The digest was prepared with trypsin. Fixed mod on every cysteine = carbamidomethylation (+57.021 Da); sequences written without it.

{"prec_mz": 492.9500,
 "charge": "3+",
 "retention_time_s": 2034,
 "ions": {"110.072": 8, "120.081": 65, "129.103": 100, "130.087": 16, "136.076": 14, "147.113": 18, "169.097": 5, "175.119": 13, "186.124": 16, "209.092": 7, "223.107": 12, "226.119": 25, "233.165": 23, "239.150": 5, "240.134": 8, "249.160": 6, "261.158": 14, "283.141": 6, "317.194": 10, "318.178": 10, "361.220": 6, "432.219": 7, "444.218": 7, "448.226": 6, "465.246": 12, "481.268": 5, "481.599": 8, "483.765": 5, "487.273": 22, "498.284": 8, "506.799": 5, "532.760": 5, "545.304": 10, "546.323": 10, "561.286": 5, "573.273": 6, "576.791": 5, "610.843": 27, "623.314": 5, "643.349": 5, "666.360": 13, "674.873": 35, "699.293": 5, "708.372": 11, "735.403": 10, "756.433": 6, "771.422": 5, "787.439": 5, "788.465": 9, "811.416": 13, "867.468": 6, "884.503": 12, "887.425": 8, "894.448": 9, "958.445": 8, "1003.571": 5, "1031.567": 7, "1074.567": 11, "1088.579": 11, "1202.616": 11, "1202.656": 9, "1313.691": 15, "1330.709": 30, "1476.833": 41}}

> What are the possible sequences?
KQEFRPLLFGNK
Conf.: near certain
Close rivals: n/a

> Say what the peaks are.
y1 147.113 | y2 261.158 | y3 318.178 | y4 465.246 | y7 788.465 | y9++ 546.323 | y10++ 610.843 | y11++ 674.873 | b8++ 506.799 | y1-H2O 129.103 | y1-NH3 130.087 | y11-NH3++ 666.360 | b2-H2O 239.150 | b2-NH3 240.134 | b2-H2O++ 120.081 | b8-NH3++ 498.284 | b11-NH3 1313.691 | precursor-NH3+++ 487.273 | precursor 1476.833